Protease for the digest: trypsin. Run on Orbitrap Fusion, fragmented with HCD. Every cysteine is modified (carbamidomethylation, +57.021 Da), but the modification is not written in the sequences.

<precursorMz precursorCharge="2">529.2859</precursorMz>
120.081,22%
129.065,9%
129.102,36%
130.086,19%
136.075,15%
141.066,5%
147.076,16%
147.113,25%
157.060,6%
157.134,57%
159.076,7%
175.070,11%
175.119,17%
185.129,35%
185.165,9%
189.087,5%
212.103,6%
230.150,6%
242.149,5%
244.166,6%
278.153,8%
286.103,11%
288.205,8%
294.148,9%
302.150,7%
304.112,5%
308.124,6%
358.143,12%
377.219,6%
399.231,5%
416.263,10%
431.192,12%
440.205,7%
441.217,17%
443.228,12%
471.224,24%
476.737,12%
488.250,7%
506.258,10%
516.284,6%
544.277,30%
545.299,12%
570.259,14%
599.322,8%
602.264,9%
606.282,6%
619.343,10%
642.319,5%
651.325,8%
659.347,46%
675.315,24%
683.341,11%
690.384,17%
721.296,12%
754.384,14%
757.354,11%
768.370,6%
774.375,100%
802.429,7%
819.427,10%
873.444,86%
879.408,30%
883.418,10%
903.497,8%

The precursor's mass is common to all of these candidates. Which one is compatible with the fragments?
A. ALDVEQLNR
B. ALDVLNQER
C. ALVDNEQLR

Answer: C

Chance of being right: 99%
Explained peaks:
a2	157.13
y1	175.12
b2	185.13
y2	288.21
b4	399.23
y3	416.26
y4	545.30
b6	642.32
y5	659.35
y6-NH3	757.35
y6	774.38
y7	873.44